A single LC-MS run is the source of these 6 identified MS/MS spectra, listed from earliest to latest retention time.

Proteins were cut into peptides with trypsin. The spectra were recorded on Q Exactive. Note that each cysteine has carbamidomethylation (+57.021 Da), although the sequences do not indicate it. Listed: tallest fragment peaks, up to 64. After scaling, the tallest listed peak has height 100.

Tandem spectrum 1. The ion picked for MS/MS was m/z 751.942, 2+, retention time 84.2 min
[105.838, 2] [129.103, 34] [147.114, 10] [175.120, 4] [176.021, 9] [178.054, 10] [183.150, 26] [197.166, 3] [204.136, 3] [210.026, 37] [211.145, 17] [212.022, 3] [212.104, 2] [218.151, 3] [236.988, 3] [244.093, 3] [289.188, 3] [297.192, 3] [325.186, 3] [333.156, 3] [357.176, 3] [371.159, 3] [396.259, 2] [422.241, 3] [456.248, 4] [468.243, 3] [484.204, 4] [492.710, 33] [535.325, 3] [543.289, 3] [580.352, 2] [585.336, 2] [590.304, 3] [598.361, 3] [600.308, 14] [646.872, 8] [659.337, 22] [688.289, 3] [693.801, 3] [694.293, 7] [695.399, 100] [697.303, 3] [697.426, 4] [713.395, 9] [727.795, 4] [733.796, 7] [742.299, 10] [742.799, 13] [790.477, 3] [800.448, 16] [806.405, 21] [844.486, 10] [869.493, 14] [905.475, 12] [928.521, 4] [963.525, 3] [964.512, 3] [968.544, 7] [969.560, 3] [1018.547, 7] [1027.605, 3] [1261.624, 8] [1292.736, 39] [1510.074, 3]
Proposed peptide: LPPGGIVGVIGPNGAGK
Assignment confidence: 0.90
Formula: C68H115N19O19 | Calculated mass: 1501.8617 Da | Backbone bonds with an ion: 10 of 16
Peaks accounted for:
mz,ion
147.114,y1
204.136,y2
543.289,y6
600.308,y7
713.395,y8
869.493,y10
968.544,y11
1292.736,y15
646.872,y15(2+)
695.399,y16(2+)
211.145,b2
422.241,b5
535.325,b6
790.477,b9
129.103,y1-18
183.150,a2
212.104,internal PN
325.186,internal PGGI
Apparently also in the isolation window: KIDQLVFPSADAAK [z=2] - y2 218.151, y3 289.188, b5 598.361, y7 659.337, b6 697.426, y8 806.405, y9 905.475

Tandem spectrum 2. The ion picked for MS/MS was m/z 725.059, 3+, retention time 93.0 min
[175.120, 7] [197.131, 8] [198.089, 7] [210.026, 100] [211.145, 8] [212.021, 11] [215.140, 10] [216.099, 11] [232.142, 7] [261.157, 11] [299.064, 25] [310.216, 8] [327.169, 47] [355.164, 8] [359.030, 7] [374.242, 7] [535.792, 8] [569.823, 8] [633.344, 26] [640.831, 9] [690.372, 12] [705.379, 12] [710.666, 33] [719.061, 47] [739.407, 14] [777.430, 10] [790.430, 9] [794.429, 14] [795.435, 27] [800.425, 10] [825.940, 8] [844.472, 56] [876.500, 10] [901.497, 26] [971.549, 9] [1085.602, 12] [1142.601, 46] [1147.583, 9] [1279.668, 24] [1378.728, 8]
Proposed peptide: QSGVNPIVVHGGGPQIGAMLNK
Assignment confidence: 0.99
Formula: C94H157N29O28S | Calculated mass: 2172.1474 Da | Backbone bonds with an ion: 11 of 21
Peaks accounted for:
mz,ion
261.157,y2
374.242,y3
633.344,y6
971.549,y9
1142.601,y12
1279.668,y13
1378.728,y14
739.407,y15(2+)
844.472,y17(2+)
901.497,y18(2+)
216.099,b2
795.435,b8
198.089,b2-18
355.164,b4-17
777.430,b8-18
876.500,b9-18
535.792,b11-18(2+)
705.379,b15-18(2+)
790.430,b17-18(2+)
825.940,b18-18(2+)
719.061,p-18(3+)
211.145,internal PI
310.216,internal PIV

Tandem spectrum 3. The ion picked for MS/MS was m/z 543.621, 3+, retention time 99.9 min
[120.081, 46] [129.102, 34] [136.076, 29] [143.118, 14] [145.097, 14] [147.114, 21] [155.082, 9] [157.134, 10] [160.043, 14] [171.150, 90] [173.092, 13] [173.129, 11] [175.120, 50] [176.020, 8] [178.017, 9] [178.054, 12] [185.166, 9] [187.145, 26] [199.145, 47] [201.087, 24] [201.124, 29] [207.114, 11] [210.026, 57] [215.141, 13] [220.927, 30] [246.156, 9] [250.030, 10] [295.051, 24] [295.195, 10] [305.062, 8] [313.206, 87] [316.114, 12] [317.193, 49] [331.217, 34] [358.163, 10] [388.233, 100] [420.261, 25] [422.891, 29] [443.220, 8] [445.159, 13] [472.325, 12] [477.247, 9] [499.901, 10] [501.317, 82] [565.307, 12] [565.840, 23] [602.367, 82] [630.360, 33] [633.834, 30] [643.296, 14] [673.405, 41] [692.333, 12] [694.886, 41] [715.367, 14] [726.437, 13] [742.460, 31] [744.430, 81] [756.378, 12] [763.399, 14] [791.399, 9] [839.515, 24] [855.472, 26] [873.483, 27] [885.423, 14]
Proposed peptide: VVAEDELEAATLAAAR
Assignment confidence: 0.99
Formula: C69H117N19O26 | Calculated mass: 1627.8417 Da | Backbone bonds with an ion: 11 of 15
Peaks accounted for:
mz,ion
175.120,y1
246.156,y2
317.193,y3
388.233,y4
501.317,y5
602.367,y6
673.405,y7
744.430,y8
873.483,y9
199.145,b2
643.296,b6
756.378,b7
885.423,b8
726.437,y8-18
855.472,y9-18
171.150,a2
145.097,internal AT-28
155.082,internal AT-18
173.092,internal AT
187.145,internal TL-28
201.087,internal AE
215.141,internal TL
316.114,internal AED
358.163,internal DEL
445.159,internal AEDE

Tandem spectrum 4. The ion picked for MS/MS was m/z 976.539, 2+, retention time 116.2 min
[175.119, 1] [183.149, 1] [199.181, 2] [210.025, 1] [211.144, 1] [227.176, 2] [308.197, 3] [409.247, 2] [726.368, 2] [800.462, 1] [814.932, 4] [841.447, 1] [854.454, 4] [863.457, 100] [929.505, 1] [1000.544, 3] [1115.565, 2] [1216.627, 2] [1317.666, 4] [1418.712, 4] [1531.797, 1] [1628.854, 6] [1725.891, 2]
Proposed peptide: LLPPLTTTDAEIQEALAR
Assignment confidence: 0.99
Formula: C86H146N22O29 | Calculated mass: 1951.0626 Da | Backbone bonds with an ion: 11 of 17
Peaks accounted for:
mz,ion
175.119,y1
800.462,y7
929.505,y8
1000.544,y9
1115.565,y10
1216.627,y11
1317.666,y12
1418.712,y13
1531.797,y14
1628.854,y15
814.932,y15(2+)
1725.891,y16
863.457,y16(2+)
227.176,b2
854.454,y16-18(2+)
199.181,a2
183.149,internal LP-28
211.144,internal LP
308.197,internal LPP
409.247,internal PPLT

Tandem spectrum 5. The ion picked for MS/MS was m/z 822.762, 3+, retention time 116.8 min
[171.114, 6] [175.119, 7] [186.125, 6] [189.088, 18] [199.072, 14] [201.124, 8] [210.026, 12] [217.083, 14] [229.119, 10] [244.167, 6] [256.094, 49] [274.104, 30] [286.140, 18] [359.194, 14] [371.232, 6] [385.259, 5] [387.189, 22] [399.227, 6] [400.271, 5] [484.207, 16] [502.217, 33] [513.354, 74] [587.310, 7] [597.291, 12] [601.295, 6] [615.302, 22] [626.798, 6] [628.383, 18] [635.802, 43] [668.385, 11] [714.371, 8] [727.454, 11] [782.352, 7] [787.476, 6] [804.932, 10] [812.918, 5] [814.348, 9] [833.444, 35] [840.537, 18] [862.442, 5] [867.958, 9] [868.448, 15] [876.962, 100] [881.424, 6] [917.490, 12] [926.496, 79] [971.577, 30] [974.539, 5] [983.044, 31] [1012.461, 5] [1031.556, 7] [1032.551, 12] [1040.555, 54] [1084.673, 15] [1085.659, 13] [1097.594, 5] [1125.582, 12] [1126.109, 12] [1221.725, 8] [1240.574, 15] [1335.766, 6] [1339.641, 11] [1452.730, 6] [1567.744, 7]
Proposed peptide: DTGLDIVSGGTDNHLMLVDLRPK
Assignment confidence: 0.99
Formula: C105H176N30O36S | Calculated mass: 2465.2584 Da | Backbone bonds with an ion: 18 of 22
Peaks accounted for:
mz,ion
244.167,y2
400.271,y3
513.354,y4
628.383,y5
727.454,y6
840.537,y7
971.577,y8
1084.673,y9
1221.725,y10
1335.766,y11
668.385,y11(2+)
804.932,y14(2+)
833.444,y15(2+)
876.962,y16(2+)
926.496,y17(2+)
983.044,y18(2+)
1040.555,y19(2+)
217.083,b2
274.104,b3
387.189,b4
502.217,b5
615.302,b6
714.371,b7
867.958,y16-18(2+)
868.448,y16-17(2+)
917.490,y17-18(2+)
1031.556,y19-18(2+)
199.072,b2-18
256.094,b3-18
484.207,b5-18
597.291,b6-18
189.088,a2
359.194,a4
587.310,a6
171.114,internal GL
201.124,internal LD-28
229.119,internal LD
286.140,internal GLD
399.227,internal GLDI

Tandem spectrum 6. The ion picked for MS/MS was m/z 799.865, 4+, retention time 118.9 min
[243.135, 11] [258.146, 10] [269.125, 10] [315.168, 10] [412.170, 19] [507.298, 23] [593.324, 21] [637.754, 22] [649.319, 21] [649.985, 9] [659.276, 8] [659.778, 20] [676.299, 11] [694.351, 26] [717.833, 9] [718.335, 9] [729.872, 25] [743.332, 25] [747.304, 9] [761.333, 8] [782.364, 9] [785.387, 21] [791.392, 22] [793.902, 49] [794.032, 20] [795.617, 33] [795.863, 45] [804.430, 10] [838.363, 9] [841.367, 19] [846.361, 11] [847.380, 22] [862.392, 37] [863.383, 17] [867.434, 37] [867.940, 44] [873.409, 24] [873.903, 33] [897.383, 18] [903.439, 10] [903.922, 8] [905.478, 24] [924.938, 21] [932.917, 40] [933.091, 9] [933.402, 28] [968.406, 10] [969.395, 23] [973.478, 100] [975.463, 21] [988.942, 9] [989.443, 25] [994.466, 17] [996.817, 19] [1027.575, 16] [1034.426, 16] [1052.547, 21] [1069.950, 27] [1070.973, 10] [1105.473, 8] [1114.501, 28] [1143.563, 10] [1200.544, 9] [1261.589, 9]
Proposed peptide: ELYDEMMGPNAPDFGAASDGDGDRNLIIGR
Assignment confidence: 0.90
Formula: C134H206N38O49S2 | Calculated mass: 3195.4237 Da | Backbone bonds with an ion: 8 of 29
Peaks accounted for:
mz,ion
507.298,y9(2+)
593.324,y11(2+)
694.351,y13(2+)
729.872,y14(2+)
793.902,y16(2+)
867.434,y17(2+)
973.478,y19(2+)
649.319,y19(3+)
243.135,b2
785.387,y16-17(2+)
795.617,p-17(4+)
269.125,internal GPN
795.863,p-17(4+) isotope
867.940,y17(2+) isotope